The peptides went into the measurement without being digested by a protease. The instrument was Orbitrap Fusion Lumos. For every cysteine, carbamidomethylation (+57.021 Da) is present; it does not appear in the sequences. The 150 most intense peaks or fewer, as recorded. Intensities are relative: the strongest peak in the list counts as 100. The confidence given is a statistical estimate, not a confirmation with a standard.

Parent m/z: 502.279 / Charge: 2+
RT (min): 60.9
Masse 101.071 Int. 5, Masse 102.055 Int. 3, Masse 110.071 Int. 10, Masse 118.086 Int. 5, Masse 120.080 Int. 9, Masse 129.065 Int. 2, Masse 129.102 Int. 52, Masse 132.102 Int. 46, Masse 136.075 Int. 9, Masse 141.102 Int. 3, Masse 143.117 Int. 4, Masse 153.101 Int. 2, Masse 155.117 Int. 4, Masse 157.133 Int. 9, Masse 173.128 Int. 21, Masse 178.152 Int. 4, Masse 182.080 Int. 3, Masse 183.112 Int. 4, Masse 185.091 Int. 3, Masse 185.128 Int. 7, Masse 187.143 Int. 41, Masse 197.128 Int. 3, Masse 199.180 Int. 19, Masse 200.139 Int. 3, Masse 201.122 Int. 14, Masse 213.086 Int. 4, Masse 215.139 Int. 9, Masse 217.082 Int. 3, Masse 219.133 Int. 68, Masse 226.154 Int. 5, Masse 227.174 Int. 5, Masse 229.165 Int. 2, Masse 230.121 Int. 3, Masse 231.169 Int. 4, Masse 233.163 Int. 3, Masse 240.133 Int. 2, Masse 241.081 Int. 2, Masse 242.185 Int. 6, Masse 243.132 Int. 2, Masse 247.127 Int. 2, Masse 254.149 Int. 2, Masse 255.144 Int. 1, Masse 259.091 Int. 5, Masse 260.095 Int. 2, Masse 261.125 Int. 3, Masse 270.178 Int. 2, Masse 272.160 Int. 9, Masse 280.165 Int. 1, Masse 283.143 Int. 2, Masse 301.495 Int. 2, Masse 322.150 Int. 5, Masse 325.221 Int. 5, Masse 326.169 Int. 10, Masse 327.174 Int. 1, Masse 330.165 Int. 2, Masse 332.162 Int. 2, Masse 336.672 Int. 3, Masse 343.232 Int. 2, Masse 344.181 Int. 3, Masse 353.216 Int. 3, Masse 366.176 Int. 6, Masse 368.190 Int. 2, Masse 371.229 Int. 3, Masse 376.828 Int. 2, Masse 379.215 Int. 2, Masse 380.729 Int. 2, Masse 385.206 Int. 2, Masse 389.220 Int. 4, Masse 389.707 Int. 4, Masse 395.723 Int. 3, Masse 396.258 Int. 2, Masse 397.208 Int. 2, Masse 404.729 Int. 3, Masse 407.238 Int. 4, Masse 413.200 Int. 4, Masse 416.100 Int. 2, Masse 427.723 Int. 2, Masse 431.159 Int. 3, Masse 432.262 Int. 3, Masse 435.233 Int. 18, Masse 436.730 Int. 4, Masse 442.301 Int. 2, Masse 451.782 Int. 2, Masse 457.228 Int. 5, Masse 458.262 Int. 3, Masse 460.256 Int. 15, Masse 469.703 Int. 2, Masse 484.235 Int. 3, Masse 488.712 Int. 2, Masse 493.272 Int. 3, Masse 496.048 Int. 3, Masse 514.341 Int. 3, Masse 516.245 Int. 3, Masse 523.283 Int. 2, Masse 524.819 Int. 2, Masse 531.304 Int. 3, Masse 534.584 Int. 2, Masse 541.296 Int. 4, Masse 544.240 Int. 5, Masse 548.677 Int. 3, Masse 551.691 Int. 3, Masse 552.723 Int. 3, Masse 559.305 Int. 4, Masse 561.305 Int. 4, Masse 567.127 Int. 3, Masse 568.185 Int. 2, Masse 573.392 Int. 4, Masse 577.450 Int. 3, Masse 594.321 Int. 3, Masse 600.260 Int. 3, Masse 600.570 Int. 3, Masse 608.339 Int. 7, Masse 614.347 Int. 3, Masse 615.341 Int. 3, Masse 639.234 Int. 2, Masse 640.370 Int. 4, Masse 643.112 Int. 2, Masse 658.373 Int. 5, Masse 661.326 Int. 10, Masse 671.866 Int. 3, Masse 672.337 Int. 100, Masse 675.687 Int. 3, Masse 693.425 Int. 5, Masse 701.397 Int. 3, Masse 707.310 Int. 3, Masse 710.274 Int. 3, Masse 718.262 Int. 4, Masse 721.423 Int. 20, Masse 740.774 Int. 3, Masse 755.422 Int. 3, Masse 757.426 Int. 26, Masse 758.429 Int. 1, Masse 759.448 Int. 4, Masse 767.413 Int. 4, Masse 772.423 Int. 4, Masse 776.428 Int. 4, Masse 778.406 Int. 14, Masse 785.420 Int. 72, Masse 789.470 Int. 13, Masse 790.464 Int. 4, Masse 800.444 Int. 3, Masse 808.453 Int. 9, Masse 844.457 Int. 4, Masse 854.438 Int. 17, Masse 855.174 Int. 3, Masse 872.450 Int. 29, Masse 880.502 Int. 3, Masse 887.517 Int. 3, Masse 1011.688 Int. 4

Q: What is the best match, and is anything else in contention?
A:
#1 KLM(ox)APDISL | 0.99

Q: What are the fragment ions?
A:
132.102 → y1
185.091 → int PD-CO
201.122 → y2-H2O
213.086 → int PD
219.133 → y2
242.185 → b2
261.125 → int LM(ox)
325.221 → b3-CH4SO
326.169 → int PDI
327.174 → int PDI+i
332.162 → int LM(ox)A
336.672 → b6^2
389.220 → b3
396.258 → b4-CH4SO
397.208 → int APDI
413.200 → int PDIS
427.723 → b8-H2O^2
431.159 → int M(ox)APD
432.262 → a4
436.730 → b8^2
460.256 → b4
493.272 → precursor-H2O^2
608.339 → b6-CH4SO
672.337 → b6
721.423 → b7-CH4SO
757.426 → a7
758.429 → a7+i
767.413 → b7-H2O
785.420 → b7
808.453 → b8-CH4SO
844.457 → a8
854.438 → b8-H2O
872.450 → b8

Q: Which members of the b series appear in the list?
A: b2, b3, b4, b6, b7 and b8.